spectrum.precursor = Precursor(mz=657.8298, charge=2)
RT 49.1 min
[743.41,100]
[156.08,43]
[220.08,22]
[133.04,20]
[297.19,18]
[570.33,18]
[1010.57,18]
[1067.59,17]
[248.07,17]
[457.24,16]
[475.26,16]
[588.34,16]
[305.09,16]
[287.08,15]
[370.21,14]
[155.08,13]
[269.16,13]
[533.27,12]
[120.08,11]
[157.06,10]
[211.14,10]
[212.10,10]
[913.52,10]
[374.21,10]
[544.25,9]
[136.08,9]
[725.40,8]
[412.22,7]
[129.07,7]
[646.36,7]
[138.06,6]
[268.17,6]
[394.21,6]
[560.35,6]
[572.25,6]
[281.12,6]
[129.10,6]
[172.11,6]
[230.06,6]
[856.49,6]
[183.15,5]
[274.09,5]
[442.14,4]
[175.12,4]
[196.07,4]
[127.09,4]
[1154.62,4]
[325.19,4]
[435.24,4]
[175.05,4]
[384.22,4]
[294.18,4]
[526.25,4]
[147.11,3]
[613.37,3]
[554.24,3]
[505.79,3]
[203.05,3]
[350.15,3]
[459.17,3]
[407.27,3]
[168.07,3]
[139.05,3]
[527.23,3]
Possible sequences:
1. C[Carbamidomethyl]SGPGLPLYTLH	99%
Mods: carbamidomethylation on C1
Mass error: +0.9 ppm
Intensity explained: 71%
Cleavages seen: 11 of 11
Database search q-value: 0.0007
Protein: Dipeptidyl peptidase 4 (DPP4, P27487)
Protein positions: 472-483
Taxon: Homo sapiens
Neutral mass: 1313.645 Da
Cleavage: one end was not made by the enzyme
Order taken from the database: none
Peaks accounted for: 156.08 -> y1 | 269.16 -> y2 | 370.21 -> y3 | 533.27 -> y4 | 646.36 -> y5 | 743.41 -> y6 | 856.49 -> y7 | 913.52 -> y8 | 1010.57 -> y9 | 505.79 -> y9^2+ | 1067.59 -> y10 | 1154.62 -> y11 | 248.07 -> b2 | 305.09 -> b3 | 459.17 -> b5 | 572.25 -> b6 | 725.40 -> y6-H2O | 230.06 -> b2-H2O | 287.08 -> b3-H2O | 554.24 -> b6-H2O | 133.04 -> a1 | 220.08 -> a2 | 127.09 -> internal-GP-CO | 155.08 -> internal-GP | 183.15 -> internal-LP-CO | 211.14 -> internal-LP | 212.10 -> internal-GPG | 268.17 -> internal-PGL | 325.19 -> internal-GPGL | 374.21 -> internal-PLY | 475.26 -> internal-PLYT | 588.34 -> internal-PLYTL | 136.08 -> Imm-Y

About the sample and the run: The sample was taken from Homo sapiens. Experimental condition: material: laser-microdissected glomeruli (FFPE kidney biopsy). Proteins were cut into peptides with trypsin.